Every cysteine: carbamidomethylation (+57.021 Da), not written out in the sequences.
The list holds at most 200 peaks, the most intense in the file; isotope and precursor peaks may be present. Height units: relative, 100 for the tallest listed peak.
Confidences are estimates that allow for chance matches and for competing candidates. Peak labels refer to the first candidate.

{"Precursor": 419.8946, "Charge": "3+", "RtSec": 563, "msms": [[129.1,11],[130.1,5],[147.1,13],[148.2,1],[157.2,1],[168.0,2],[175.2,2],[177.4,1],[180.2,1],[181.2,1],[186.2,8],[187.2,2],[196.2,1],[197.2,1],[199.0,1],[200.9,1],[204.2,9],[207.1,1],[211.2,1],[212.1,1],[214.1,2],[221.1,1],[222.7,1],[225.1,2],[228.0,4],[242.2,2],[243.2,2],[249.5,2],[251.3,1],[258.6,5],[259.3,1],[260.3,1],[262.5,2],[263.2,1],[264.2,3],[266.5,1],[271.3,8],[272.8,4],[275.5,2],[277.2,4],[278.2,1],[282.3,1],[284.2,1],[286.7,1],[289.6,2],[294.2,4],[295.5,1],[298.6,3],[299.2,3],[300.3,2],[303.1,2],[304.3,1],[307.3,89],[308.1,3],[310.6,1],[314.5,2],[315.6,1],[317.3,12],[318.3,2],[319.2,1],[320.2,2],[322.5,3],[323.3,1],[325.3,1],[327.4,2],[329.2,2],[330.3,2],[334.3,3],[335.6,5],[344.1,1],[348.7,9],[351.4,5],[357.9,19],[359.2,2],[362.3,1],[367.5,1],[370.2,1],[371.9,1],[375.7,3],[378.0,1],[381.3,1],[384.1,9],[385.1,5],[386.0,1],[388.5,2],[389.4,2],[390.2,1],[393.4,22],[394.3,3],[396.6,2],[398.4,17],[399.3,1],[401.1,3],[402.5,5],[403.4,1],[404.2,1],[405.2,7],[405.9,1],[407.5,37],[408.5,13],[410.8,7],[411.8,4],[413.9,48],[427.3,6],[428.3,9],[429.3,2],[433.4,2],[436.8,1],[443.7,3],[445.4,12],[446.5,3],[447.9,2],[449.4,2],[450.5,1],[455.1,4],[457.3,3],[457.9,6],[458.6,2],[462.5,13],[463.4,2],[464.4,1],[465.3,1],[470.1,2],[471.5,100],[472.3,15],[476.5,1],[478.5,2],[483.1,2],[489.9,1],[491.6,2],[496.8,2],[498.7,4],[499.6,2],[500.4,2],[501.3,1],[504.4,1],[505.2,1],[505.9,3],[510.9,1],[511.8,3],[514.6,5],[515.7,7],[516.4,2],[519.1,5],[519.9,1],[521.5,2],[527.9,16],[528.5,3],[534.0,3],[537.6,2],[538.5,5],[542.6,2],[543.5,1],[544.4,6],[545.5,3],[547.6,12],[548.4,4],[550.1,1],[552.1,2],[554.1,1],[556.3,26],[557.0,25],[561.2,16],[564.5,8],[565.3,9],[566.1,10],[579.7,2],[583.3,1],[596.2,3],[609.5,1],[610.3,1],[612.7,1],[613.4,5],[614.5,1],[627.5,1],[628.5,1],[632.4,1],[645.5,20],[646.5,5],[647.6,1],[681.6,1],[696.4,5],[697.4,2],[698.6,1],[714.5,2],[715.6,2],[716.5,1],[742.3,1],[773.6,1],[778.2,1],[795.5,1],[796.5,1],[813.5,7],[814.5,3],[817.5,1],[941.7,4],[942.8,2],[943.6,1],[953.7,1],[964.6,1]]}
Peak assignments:
147.1,y1
204.2,y2
317.3,y3
445.4,y4
544.4,y5
272.8,y5²⁺
645.5,y6
561.2,y10²⁺
294.2,b2
613.4,b5
307.3,b5²⁺
714.5,b6
357.9,b6²⁺
813.5,b7
407.5,b7²⁺
471.5,b8²⁺
527.9,b9²⁺
556.3,b10²⁺
129.1,y1-H2O
186.2,y2-H2O
428.3,y4-NH3
277.2,b2-NH3
696.4,b6-H2O
348.7,b6-H2O²⁺
398.4,b7-H2O²⁺
462.5,b8-H2O²⁺
547.6,b10-H2O²⁺
413.9,precursor-H2O³⁺
429.3,y4-NH3 isotope
446.5,y4 isotope
614.5,b5 isotope
646.5,y6 isotope
697.4,b6-H2O isotope
814.5,b7 isotope
Top hit: HRFGDTVQLGK
Confidence in the match: very strong, 99%
PTMs: none; Molecular formula: C55H88N18O16; Theoretical neutral mass: 1256.6626 Da; Error: -0.5 ppm; Explained intensity: 56%; Backbone bonds with an ion: 8 of 10; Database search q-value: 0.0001; Taxon: Trypanosoma brucei; Residues whose order the peaks leave open: F3-D5

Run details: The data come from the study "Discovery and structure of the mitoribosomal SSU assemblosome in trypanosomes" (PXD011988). The sample comes from Trypanosoma brucei brucei TREU927. Sample details: strain: TREU927; material: affinity-purified mitoribosomal small subunit assembly intermediate. Digestion enzyme: trypsin. The measurements were made on LTQ Orbitrap Elite. Fragment m/z values are accurate only to about 0.5.